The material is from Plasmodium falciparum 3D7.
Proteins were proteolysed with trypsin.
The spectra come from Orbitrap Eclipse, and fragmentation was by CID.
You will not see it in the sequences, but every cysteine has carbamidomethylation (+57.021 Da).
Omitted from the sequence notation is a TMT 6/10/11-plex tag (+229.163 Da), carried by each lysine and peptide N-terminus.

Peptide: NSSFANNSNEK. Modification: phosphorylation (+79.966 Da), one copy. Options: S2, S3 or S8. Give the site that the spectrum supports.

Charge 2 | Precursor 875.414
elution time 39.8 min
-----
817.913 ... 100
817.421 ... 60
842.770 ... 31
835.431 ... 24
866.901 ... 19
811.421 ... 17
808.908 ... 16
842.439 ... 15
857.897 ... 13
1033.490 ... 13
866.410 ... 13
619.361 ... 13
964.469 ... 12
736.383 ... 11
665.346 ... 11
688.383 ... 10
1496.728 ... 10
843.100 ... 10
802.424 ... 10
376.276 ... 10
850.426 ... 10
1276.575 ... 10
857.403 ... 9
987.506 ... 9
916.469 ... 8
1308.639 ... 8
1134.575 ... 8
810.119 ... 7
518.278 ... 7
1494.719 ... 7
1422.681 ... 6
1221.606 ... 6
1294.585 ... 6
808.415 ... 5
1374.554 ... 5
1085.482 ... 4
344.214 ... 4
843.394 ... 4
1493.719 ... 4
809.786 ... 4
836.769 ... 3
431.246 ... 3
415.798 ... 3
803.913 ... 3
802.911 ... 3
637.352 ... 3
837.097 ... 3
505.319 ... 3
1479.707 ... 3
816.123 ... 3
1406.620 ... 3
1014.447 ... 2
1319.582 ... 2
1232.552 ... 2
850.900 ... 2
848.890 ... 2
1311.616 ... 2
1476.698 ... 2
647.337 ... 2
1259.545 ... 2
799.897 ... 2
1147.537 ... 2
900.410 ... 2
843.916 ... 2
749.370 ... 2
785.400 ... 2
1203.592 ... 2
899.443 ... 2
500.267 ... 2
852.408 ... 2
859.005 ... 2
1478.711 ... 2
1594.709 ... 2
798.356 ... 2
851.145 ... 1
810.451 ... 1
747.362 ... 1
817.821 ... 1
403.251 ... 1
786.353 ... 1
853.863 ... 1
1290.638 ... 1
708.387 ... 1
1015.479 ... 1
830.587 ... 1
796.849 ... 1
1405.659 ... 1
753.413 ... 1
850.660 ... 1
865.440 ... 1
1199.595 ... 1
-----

The modification is assigned to S8: NSSFANNS(+79.97)NEK. Putting the modification on S8 matches b4+ at 665.346, b5+ at 736.383 and b7+ at 964.469; putting it on S3 does not. With the modification on S8 there is a fit to b4+ at 665.346, b5+ at 736.383 and b7+ at 964.469; with it on S2 there is not.

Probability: 99%
Ion assignments:
mz,ion
376.276,y1+
505.319,y2+
619.361,y3+
786.353,y4+
900.410,y5+
1014.447,y6+
1085.482,y7+
1232.552,y8+
1319.582,y9+
1406.620,y10+
344.214,b1+
431.246,b2+
518.278,b3+
665.346,b4+
736.383,b5+
850.426,b6+
964.469,b7+
1374.554,b10+
688.383,y4-H3PO4+
802.424,y5-H3PO4+
916.469,y6-H3PO4+
987.506,y7-H3PO4+
1134.575,y8-H3PO4+
1221.606,y9-H3PO4+
1308.639,y10-H3PO4+
500.267,b3-H2O+
647.337,b4-H2O+
1033.490,b8-H3PO4+
1147.537,b9-H3PO4+
1276.575,b10-H3PO4+
403.251,a2+
637.352,a4+
708.387,a5+
866.410,p-H2O++
866.901,p-NH3++